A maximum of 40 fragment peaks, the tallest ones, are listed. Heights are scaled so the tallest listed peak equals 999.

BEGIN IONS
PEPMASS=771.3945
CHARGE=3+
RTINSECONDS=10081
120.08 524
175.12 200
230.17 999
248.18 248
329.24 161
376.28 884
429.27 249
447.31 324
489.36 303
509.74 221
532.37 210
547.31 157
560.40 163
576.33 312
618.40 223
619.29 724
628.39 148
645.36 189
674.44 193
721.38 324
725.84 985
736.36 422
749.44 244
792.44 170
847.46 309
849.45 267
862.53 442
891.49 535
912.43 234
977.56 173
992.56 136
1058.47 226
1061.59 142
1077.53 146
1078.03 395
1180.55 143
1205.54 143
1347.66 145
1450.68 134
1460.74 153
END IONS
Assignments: 175.12 y1 +R; 721.38 y7; 891.49 y9 +GI; 1061.59 y11 +GL; 429.27 b3 +[TMT6plex]-AGA; 576.33 b4 +F; 736.36 b5 +C[Carbamidomethyl]; 849.45 b6 +L; 1180.55 b9 +SED; 120.08 Imm-F; 230.17 intact tag
Putative peptide: [TMT6plex]-AGAFC[Carbamidomethyl]LSEDAGLGISSTASLR
Conf.: strong, 90%
Mods: a TMT 6/10/11-plex tag on the N-terminus and carbamidomethylation on C5; Chemical formula: C95[13C]4H163N26[15N]O34S; Share of listed intensity explained: 33%; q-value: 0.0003; Order taken from the database: A1-A3, S7-D9, G11-L12, G13-I14, S15-L20

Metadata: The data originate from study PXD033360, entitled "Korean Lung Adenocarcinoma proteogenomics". Species sampled: Homo sapiens. Recorded for this sample: material: lung tissue; clinical group: never-smoker lung adenocarcinoma without EGFR or ALK alteration; extract: tryptic peptides, high-pH reversed-phase fraction, global proteome; fraction: 21. The protease used was trypsin. Instrument and fragmentation method: Q Exactive, HCD.